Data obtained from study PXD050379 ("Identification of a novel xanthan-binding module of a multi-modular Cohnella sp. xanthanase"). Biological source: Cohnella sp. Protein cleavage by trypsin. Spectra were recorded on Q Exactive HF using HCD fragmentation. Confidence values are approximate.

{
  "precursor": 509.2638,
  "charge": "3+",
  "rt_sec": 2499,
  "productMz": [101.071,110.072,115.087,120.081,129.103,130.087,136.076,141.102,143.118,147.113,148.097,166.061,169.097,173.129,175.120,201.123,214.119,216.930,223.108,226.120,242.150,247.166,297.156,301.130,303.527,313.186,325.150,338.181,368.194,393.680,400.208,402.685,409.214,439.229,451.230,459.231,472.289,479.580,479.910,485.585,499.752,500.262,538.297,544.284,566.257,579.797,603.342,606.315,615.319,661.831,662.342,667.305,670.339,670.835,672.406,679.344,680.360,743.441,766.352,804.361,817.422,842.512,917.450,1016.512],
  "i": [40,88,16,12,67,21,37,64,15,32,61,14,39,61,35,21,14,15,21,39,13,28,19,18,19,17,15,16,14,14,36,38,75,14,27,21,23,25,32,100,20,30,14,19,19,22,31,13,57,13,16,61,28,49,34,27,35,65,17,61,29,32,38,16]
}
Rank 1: APQAAAVIHTDFER (confidence 0.99)
Calculated mass: 1524.7685 Da
Precursor error: +0.7 ppm
Explained intensity: 53%
From protein: Ribosome-binding ATPase YchF (ychF, A0ABT6TU18)
Location: 304-317
Neutral mass: 1524.770 Da
Fragment assignments: 101.07 is imm. Q, 110.07 is imm. H, 120.08 is imm. F, 141.10 is a2, 169.10 is b2, 175.12 is y1, 214.12 is internal AAA, 226.12 is y3++, 242.15 is internal AAV, 297.16 is b3, 313.19 is internal AAAV, 325.15 is y5-H2O++, 368.19 is b4, 393.68 is y6-H2O++, 402.69 is y6++, 439.23 is b5, 451.23 is y3, 459.23 is y7++, 485.59 is y13+++, 499.75 is y8-H2O++, 538.30 is internal PQAAAV, 544.28 is y9++, 566.26 is y4, 579.80 is y10++, 606.32 is y11-H2O++, 615.32 is y11++, 667.31 is y5, 670.34 is y12-H2O++, 670.84 is y12-NH3++, 679.34 is y12++, 804.36 is y6, 917.45 is y7, 1016.51 is y8